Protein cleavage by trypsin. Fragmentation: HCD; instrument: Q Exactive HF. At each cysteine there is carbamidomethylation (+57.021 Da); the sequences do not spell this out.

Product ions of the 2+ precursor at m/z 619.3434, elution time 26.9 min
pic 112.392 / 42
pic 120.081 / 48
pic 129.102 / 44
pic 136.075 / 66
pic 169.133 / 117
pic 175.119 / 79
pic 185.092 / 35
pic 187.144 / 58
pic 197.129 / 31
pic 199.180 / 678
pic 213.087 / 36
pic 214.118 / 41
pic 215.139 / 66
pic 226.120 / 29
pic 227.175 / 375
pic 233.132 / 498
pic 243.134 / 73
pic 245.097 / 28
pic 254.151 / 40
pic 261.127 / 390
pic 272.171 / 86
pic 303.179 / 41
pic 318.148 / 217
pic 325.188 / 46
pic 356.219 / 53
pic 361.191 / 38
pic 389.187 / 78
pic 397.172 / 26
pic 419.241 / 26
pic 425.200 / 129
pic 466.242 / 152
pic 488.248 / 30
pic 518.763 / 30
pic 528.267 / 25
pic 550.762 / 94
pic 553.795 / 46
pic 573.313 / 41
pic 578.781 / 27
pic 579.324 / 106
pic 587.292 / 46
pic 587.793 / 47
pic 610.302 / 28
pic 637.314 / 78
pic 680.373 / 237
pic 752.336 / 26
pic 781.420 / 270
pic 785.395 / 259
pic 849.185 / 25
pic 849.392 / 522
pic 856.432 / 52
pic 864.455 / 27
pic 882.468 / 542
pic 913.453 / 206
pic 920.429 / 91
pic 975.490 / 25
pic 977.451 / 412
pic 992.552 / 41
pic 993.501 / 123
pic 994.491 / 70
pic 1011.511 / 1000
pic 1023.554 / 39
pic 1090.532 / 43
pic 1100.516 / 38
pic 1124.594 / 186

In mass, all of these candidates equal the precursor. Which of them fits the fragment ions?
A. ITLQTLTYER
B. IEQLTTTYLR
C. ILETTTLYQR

Answer: C (ILETTTLYQR).

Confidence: 0.99
Peaks accounted for: 136.075 (immonium Y), 175.119 (y1), 187.144 (internal-TL-CO), 197.129 (internal-TL-H2O), 199.180 (a2), 215.139 (internal-TL), 227.175 (b2), 243.134 (internal-LE), 303.179 (y2), 356.219 (b3), 466.242 (y3), 553.795 (y9-H2O++), 579.324 (y4), 680.373 (y5), 781.420 (y6), 864.455 (y7-H2O), 882.468 (y7), 993.501 (y8-H2O), 994.491 (y8-NH3), 1011.511 (y8), 1124.594 (y9)